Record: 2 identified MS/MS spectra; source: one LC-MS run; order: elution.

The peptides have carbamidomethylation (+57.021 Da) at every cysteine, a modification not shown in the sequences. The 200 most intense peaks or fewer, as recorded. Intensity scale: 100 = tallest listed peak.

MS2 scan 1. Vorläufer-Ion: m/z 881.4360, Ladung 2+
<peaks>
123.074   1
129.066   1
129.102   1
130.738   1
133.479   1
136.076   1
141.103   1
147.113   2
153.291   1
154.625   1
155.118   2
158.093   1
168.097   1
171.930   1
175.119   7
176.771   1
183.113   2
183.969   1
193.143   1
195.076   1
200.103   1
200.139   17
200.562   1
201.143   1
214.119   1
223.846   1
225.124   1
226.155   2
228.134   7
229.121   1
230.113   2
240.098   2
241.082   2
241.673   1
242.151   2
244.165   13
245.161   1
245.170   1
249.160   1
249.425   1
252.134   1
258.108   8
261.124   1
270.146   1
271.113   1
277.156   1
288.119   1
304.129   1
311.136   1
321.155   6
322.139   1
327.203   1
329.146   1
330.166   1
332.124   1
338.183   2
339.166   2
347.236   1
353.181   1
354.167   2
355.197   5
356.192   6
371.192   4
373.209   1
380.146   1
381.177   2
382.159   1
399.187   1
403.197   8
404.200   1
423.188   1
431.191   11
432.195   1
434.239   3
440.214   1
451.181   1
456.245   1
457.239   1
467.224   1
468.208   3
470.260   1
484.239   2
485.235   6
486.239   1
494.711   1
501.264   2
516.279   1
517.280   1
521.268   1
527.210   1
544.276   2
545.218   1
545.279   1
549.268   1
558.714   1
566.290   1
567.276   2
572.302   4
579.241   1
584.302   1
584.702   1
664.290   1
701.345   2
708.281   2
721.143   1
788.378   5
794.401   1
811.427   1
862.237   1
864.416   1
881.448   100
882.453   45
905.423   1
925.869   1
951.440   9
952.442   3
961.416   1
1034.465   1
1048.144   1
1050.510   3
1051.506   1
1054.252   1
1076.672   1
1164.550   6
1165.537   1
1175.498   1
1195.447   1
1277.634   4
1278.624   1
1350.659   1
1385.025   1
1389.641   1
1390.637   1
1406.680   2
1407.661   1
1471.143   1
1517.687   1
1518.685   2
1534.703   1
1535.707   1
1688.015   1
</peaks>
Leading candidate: NIQELNVYSEAQEPK, probability 0.99
Explained peaks: 129.102 -> y1-H2O, 136.076 -> Imm-Y, 147.113 -> y1, 200.103 -> int(AQ), 200.139 -> a2, 201.143 -> a2 iso1, 214.119 -> int(NV), 226.155 -> y2-H2O, 228.134 -> b2, 230.113 -> int(QE-CO), 240.098 -> int(QE-H2O), 242.151 -> int(IQ), 244.165 -> y2, 245.170 -> y2 iso1, 258.108 -> int(QE), 288.119 -> int(SEA), 311.136 -> int(EAQ-H2O), 327.203 -> int(LNV), 329.146 -> int(EAQ), 338.183 -> b3-H2O, 339.166 -> b3-NH3, 353.181 -> int(IQE-H2O), 355.197 -> y3-H2O, 356.192 -> b3, 371.192 -> int(IQE), 373.209 -> y3, 380.146 -> int(YSE), 451.181 -> int(YSEA), 456.245 -> int(ELNV), 457.239 -> a4, 467.224 -> b4-H2O, 468.208 -> b4-NH3, 484.239 -> y4-NH3, 485.235 -> b4, 486.239 -> b4 iso1, 501.264 -> y4, 572.302 -> y5, 701.345 -> y6, 788.378 -> y7, 794.401 -> b7-NH3, 811.427 -> b7, 951.440 -> y8, 952.442 -> y8 iso1, 1050.510 -> y9, 1051.506 -> y9 iso1, 1164.550 -> y10, 1277.634 -> y11, 1406.680 -> y12

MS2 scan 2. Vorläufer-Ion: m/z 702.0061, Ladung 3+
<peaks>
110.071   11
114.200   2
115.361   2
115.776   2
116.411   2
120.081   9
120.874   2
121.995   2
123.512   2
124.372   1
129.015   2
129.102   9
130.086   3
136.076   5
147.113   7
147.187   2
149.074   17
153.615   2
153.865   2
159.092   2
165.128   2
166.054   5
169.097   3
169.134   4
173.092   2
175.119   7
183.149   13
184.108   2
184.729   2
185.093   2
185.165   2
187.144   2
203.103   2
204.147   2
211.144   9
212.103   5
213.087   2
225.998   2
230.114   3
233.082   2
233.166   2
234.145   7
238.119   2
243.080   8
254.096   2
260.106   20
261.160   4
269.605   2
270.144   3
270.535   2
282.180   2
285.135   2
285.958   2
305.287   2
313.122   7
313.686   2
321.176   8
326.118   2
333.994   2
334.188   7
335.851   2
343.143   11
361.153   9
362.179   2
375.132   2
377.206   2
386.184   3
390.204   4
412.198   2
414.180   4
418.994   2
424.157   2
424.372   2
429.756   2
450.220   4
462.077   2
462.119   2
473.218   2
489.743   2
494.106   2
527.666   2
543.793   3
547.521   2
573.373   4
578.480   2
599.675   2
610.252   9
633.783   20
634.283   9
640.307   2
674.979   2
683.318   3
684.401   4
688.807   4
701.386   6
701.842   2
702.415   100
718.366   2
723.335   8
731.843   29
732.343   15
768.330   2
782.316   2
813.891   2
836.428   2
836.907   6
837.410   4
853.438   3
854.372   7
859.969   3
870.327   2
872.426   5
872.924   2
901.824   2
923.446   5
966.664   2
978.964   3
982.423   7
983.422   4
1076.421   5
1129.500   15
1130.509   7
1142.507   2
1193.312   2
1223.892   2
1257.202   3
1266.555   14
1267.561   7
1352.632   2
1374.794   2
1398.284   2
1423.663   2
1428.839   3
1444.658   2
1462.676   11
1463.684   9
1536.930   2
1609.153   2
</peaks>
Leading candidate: MQTAPLPVHFQMLCESSK, probability 0.99
Explained peaks: 110.071 -> Imm-H, 120.081 -> Imm-F, 129.102 -> y1-H2O, 130.086 -> y1-NH3, 147.113 -> y1, 169.097 -> int(AP), 173.092 -> int(TA), 183.149 -> int(PL-CO), 211.144 -> int(PL), 212.103 -> int(QT-H2O), 230.114 -> int(QT), 234.145 -> y2, 243.080 -> b2-NH3, 260.106 -> b2, 270.144 -> int(TAP), 282.180 -> int(APL), 285.135 -> int(HF), 321.176 -> y3, 334.188 -> int(PVH), 343.143 -> b3-H2O, 361.153 -> b3, 414.180 -> b4-H2O, 450.220 -> y4, 610.252 -> y5, 633.783 -> y10++, 634.283 -> y10++ iso1, 683.318 -> y11++, 723.335 -> y6, 731.843 -> y12++, 732.343 -> y12++ iso1, 836.907 -> y14++, 837.410 -> y14++ iso1, 854.372 -> y7, 872.426 -> y15++, 872.924 -> y15++ iso1, 982.423 -> y8, 983.422 -> y8 iso1, 1129.500 -> y9, 1130.509 -> y9 iso1, 1266.555 -> y10, 1267.561 -> y10 iso1, 1444.658 -> y12-H2O, 1462.676 -> y12, 1463.684 -> y12 iso1

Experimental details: The sample under study is from Homo sapiens. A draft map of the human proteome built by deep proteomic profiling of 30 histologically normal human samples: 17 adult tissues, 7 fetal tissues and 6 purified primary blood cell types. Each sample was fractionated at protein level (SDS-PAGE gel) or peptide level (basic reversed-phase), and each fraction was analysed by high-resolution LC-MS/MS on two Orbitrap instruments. The method of fragmentation was HCD.